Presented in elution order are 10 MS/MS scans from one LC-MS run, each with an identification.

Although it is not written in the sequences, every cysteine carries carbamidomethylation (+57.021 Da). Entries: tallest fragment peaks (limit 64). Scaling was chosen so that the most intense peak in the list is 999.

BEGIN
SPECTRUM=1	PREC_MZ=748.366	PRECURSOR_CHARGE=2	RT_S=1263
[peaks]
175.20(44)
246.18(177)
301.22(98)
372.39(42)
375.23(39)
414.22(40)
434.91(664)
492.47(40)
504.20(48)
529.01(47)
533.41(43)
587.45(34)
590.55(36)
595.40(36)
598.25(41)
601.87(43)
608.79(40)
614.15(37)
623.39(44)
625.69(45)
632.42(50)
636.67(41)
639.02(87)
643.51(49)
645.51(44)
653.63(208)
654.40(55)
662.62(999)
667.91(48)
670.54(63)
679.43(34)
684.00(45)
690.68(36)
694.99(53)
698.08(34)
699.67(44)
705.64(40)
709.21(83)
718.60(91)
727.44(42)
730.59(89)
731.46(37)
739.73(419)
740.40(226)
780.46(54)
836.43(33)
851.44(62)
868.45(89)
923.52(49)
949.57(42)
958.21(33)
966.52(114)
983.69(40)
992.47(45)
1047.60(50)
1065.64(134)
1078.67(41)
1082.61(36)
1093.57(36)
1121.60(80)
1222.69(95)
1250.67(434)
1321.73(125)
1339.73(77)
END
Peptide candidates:
  GDQIVDAHREEAR, 0.99
PTMs: none
Theoretical neutral mass: 1494.7175 Da
Matched intensity: 66%
Observed mass: 1494.717 Da
Residues whose order the peaks leave open: G1-D2, A7-H8
Matched peaks: 175.20 is y1 | 246.18 is y2 | 375.23 is y3 | 504.20 is y4 | 868.45 is y7 | 434.91 is y7++ | 492.47 is y8++ | 1082.61 is y9 | 662.62 is y11++ | 301.22 is b3 | 414.22 is b4 | 836.43 is b8 | 992.47 is b9 | 1121.60 is b10 | 1250.67 is b11 | 1321.73 is b12 | 780.46 is y6-NH3 | 851.44 is y7-NH3 | 966.52 is y8-NH3 | 1065.64 is y9-NH3 | 653.63 is y11-H2O++ | 1093.57 is a10 | 1222.69 is a11 | 739.73 is precursor-H2O++

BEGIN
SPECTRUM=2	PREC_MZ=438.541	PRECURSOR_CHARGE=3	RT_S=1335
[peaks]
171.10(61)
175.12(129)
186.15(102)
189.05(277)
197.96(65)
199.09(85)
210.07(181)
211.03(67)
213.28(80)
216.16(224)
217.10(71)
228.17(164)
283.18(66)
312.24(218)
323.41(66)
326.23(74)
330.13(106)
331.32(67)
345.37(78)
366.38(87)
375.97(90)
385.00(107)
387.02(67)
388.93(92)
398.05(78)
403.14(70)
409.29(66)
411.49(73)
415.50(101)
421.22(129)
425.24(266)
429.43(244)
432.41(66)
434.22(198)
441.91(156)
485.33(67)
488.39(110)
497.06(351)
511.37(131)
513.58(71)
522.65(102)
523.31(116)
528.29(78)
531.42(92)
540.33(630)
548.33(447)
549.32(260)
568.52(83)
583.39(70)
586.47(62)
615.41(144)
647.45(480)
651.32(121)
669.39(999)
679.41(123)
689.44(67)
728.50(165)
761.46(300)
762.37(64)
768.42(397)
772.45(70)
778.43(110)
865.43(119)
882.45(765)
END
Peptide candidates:
  DTSQNVEDIHR, 0.99
PTMs: none
Theoretical neutral mass: 1312.6008 Da
Matched intensity: 44%
Observed mass: 1312.601 Da
Residues whose order the peaks leave open: D1-Q4
Matched peaks: 175.12 is y1 | 312.24 is y2 | 425.24 is y3 | 213.28 is y3++ | 540.33 is y4 | 669.39 is y5 | 768.42 is y6 | 385.00 is y6++ | 882.45 is y7 | 441.91 is y7++ | 323.41 is b6++ | 523.31 is y4-NH3 | 651.32 is y5-H2O | 326.23 is y5-H2O++ | 865.43 is y7-NH3 | 199.09 is b2-H2O | 528.29 is b5-H2O | 189.05 is a2

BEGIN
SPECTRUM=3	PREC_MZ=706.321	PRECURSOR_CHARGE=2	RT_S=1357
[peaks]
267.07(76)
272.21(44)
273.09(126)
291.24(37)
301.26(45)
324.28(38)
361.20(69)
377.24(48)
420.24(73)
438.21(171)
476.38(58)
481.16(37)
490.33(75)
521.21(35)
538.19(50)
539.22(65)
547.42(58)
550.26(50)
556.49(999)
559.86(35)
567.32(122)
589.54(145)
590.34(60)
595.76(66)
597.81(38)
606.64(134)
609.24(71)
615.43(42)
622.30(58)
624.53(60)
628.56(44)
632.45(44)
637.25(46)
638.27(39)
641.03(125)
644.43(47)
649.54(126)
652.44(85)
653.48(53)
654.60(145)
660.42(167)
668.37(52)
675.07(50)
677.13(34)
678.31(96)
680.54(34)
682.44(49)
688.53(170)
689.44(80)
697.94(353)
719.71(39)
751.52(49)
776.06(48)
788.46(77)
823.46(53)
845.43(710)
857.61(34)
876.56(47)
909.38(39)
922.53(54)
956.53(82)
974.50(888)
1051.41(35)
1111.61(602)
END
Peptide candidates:
  NWHEGQAVEGER, 0.99
PTMs: none
Theoretical neutral mass: 1410.6276 Da
Matched intensity: 63%
Observed mass: 1410.627 Da
Residues whose order the peaks leave open: G10-R12
Matched peaks: 361.20 is y3 | 490.33 is y4 | 589.54 is y5 | 660.42 is y6 | 788.46 is y7 | 845.43 is y8 | 974.50 is y9 | 1111.61 is y10 | 556.49 is y10++ | 649.54 is y11++ | 301.26 is b2 | 438.21 is b3 | 567.32 is b4 | 823.46 is b7 | 922.53 is b8 | 956.53 is y9-H2O | 420.24 is b3-H2O | 550.26 is b4-NH3 | 273.09 is a2 | 539.22 is a4 | 590.34 is y5 isotope

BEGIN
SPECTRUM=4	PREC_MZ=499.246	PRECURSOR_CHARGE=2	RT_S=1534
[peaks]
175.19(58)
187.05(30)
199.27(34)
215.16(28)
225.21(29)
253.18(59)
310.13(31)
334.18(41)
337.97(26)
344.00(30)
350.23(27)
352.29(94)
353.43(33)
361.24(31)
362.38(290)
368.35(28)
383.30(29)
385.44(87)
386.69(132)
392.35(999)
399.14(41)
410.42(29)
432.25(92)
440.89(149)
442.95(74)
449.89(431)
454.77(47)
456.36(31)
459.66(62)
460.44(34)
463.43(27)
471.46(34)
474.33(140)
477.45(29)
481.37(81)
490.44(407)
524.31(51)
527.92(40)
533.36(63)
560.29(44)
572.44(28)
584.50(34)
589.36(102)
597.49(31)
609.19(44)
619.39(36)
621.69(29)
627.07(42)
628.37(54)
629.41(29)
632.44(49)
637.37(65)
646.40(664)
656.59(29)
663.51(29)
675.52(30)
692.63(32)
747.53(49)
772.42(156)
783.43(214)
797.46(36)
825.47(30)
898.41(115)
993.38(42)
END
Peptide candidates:
  VDHGDIWR, 0.99
PTMs: none
Theoretical neutral mass: 996.4777 Da
Matched intensity: 62%
Observed mass: 996.477 Da
Residues whose order the peaks leave open: none
Matched peaks: 175.19 is y1 | 361.24 is y2 | 474.33 is y3 | 589.36 is y4 | 646.40 is y5 | 783.43 is y6 | 392.35 is y6++ | 898.41 is y7 | 449.89 is y7++ | 215.16 is b2 | 352.29 is b3 | 524.31 is b5 | 637.37 is b6 | 456.36 is y3-H2O | 572.44 is y4-NH3 | 628.37 is y5-H2O | 440.89 is y7-H2O++ | 334.18 is b3-H2O | 619.39 is b6-H2O | 490.44 is precursor-H2O++

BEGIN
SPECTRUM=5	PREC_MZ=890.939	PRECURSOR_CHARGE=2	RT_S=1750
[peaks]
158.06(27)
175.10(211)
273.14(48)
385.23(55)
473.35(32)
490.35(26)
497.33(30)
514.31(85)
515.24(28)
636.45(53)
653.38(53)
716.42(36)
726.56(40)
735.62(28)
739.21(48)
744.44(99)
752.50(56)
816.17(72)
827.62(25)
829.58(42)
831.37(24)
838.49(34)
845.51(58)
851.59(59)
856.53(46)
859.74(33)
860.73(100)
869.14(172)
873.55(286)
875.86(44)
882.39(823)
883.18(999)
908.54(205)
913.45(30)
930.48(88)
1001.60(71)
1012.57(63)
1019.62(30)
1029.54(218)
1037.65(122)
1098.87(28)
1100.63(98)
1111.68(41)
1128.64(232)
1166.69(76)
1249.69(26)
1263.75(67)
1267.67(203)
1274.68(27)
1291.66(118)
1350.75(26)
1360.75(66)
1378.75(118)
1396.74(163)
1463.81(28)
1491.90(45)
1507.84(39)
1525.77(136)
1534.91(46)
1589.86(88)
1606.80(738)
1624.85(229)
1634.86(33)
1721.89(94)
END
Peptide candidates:
  RVEETEEGVVYSLDR, 0.99
PTMs: none
Theoretical neutral mass: 1779.8639 Da
Matched intensity: 74%
Observed mass: 1779.863 Da
Residues whose order the peaks leave open: none
Matched peaks: 175.10 is y1 | 490.35 is y4 | 653.38 is y5 | 752.50 is y6 | 851.59 is y7 | 908.54 is y8 | 1037.65 is y9 | 1166.69 is y10 | 1267.67 is y11 | 1396.74 is y12 | 1525.77 is y13 | 1624.85 is y14 | 514.31 is b4 | 744.44 is b6 | 873.55 is b7 | 930.48 is b8 | 1029.54 is b9 | 1128.64 is b10 | 1291.66 is b11 | 1378.75 is b12 | 1491.90 is b13 | 1606.80 is b14 | 158.06 is y1-NH3 | 273.14 is y2-NH3 | 473.35 is y4-NH3 | 636.45 is y5-NH3 | 1019.62 is y9-H2O | 1249.69 is y11-H2O | 1507.84 is y13-H2O | 497.33 is b4-NH3 | 856.53 is b7-NH3 | 913.45 is b8-NH3 | 1012.57 is b9-NH3 | 1111.68 is b10-NH3 | 1274.68 is b11-NH3 | 1360.75 is b12-H2O | 1589.86 is b14-NH3 | 716.42 is a6 | 845.51 is a7 | 1001.60 is a9 | 1100.63 is a10 | 1263.75 is a11 | 1350.75 is a12 | 1463.81 is a13 | 882.39 is precursor-H2O++ | 515.24 is b4 isotope

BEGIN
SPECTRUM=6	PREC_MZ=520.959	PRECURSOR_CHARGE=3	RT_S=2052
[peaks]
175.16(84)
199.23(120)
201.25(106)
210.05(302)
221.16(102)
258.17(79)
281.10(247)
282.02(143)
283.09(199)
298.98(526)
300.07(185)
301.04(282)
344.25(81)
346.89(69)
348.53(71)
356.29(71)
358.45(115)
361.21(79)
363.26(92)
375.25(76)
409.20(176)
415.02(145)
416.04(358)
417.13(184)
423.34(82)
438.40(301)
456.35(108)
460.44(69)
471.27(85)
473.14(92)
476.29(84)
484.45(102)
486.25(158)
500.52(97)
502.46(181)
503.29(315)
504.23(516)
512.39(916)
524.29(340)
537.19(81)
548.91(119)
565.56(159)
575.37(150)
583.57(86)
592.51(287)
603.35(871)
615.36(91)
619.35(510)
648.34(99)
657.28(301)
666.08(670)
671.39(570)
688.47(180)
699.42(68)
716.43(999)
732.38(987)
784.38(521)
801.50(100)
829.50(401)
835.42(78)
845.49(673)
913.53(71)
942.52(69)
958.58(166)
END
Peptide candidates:
  RPYSVLLLDEVEK, 0.99
PTMs: none
Theoretical neutral mass: 1559.8559 Da
Matched intensity: 37%
Observed mass: 1559.855 Da
Residues whose order the peaks leave open: R1-V5, D9-E10, V11-K13
Matched peaks: 375.25 is y3 | 619.35 is y5 | 732.38 is y6 | 845.49 is y7 | 423.34 is y7++ | 958.58 is y8 | 603.35 is b5 | 716.43 is b6 | 829.50 is b7 | 942.52 is b8 | 258.17 is y2-H2O | 476.29 is a4 | 575.37 is a5 | 486.25 is b4-H2O or y4-H2O | 504.23 is y4 or b4

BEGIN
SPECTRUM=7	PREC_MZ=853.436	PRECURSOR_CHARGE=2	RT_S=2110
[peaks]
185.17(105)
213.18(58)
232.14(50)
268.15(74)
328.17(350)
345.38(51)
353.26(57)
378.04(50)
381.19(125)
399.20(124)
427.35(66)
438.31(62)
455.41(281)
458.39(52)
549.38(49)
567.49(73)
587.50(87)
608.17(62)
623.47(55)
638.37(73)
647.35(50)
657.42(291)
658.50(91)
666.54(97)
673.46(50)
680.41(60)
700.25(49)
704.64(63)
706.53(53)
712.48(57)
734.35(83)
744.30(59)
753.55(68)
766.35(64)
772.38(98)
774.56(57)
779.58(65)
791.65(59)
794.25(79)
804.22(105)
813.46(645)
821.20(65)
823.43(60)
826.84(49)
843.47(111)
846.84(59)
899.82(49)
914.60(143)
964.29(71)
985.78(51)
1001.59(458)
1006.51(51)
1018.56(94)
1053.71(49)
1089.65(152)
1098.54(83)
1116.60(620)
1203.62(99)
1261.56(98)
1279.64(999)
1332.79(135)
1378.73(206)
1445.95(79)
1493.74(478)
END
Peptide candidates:
  IVDVYDSTPEELIGR, 0.99
PTMs: none
Theoretical neutral mass: 1704.8570 Da
Matched intensity: 56%
Observed mass: 1704.857 Da
Residues whose order the peaks leave open: I1-V2, P9-E10, G14-R15
Matched peaks: 232.14 is y2 | 345.38 is y3 | 458.39 is y4 | 587.50 is y5 | 813.46 is y7 | 914.60 is y8 | 1001.59 is y9 | 1116.60 is y10 | 1279.64 is y11 | 1378.73 is y12 | 1493.74 is y13 | 213.18 is b2 | 328.17 is b3 | 427.35 is b4 | 1098.54 is y10-H2O | 1261.56 is y11-H2O | 185.17 is a2 | 399.20 is a4

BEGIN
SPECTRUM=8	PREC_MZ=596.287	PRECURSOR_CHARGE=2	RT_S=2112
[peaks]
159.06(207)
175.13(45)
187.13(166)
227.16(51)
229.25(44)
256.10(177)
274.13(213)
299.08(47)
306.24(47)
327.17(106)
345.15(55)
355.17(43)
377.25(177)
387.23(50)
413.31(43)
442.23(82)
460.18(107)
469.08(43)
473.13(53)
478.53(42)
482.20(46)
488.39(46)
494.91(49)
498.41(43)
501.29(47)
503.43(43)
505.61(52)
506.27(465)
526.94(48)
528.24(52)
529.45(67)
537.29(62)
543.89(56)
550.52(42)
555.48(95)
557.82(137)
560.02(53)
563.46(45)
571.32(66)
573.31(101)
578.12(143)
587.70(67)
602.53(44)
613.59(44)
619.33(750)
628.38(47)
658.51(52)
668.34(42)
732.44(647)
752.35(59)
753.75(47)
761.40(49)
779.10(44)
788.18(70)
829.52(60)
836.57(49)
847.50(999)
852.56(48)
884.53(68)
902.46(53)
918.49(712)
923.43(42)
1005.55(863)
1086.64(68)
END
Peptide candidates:
  DASADLLEAMR, 0.99
PTMs: none
Theoretical neutral mass: 1190.5601 Da
Matched intensity: 71%
Observed mass: 1190.559 Da
Residues whose order the peaks leave open: D1-A2
Matched peaks: 175.13 is y1 | 306.24 is y2 | 377.25 is y3 | 506.27 is y4 | 619.33 is y5 | 732.44 is y6 | 847.50 is y7 | 918.49 is y8 | 1005.55 is y9 | 503.43 is y9++ | 187.13 is b2 | 274.13 is b3 | 345.15 is b4 | 460.18 is b5 | 573.31 is b6 | 829.52 is y7-H2O | 256.10 is b3-H2O | 327.17 is b4-H2O | 442.23 is b5-H2O | 668.34 is b7-H2O | 159.06 is a2

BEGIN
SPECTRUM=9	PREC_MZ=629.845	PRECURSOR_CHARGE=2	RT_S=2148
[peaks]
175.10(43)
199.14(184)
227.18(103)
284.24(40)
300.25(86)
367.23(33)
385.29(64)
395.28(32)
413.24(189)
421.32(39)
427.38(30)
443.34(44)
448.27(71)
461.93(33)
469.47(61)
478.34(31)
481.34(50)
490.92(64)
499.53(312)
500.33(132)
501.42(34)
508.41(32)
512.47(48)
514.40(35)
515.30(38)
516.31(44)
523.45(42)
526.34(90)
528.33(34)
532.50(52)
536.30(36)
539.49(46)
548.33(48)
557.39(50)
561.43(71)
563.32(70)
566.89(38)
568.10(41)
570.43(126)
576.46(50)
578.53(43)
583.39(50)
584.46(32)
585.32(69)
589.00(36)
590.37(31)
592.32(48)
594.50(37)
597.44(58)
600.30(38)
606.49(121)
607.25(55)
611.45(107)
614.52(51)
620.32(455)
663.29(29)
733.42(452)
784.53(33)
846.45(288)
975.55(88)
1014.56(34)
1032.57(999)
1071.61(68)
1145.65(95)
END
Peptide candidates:
  LLGEILGDCIR, 0.99
PTMs: only the fixed ones
Theoretical neutral mass: 1257.6751 Da
Matched intensity: 58%
Observed mass: 1257.675 Da
Residues whose order the peaks leave open: C9-I10
Matched peaks: 175.10 is y1 | 448.27 is y3 | 563.32 is y4 | 620.32 is y5 | 733.42 is y6 | 367.23 is y6++ | 846.45 is y7 | 975.55 is y8 | 1032.57 is y9 | 1145.65 is y10 | 227.18 is b2 | 284.24 is b3 | 413.24 is b4 | 526.34 is b5 | 1014.56 is y9-H2O | 395.28 is b4-H2O | 508.41 is b5-H2O | 199.14 is a2 | 385.29 is a4 | 611.45 is a6

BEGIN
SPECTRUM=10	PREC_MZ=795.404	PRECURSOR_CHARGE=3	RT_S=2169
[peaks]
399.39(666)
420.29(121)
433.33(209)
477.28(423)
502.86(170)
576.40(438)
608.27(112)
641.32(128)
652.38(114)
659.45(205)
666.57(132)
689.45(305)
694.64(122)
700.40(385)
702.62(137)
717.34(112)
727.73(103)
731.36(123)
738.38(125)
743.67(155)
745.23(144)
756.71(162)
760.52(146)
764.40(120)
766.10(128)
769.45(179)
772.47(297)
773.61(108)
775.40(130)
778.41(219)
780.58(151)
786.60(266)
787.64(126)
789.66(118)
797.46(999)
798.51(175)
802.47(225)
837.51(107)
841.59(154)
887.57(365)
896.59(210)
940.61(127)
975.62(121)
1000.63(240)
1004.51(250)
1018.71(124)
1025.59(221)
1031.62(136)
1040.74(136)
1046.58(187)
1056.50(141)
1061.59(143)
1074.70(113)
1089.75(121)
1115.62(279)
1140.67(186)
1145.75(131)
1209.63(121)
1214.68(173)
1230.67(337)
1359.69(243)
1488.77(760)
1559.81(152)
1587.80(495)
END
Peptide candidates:
  RYLPEIDLDDEEVPPSLIDR, 0.99
PTMs: none
Theoretical neutral mass: 2383.1907 Da
Matched intensity: 48%
Observed mass: 2383.190 Da
Residues whose order the peaks leave open: R1-L3, P4-E5, P15-R20
Matched peaks: 700.40 is y6 | 797.46 is y7 | 399.39 is y7++ | 896.59 is y8 | 1025.59 is y9 | 433.33 is b3 | 659.45 is b5 | 772.47 is b6 | 887.57 is b7 | 1000.63 is b8 | 1115.62 is b9 | 1230.67 is b10 | 1359.69 is b11 | 1488.77 is b12 | 745.23 is b12++ | 1587.80 is b13 | 641.32 is b5-H2O | 789.66 is precursor-H2O+++ | 773.61 is b6 isotope | 798.51 is y7 isotope

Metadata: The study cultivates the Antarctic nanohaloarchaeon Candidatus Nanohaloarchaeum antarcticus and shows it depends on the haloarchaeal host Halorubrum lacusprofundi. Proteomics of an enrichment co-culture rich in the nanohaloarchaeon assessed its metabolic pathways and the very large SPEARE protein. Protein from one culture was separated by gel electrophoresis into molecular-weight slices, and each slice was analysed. Conditions of this sample: run type: fraction series; organism: Candidatus Nanohaloarchaeum antarcticus with Halorubrum lacusprofundi (enrichment co-culture); material: cells (whole cell protein extract); extract: SDS-PAGE gel slice, in-gel trypsin digest; fraction: gel slice 95-175 kDa. Digested with trypsin. Spectra from Orbitrap Fusion Lumos. The fragment scans are low resolution (about ±0.5 m/z).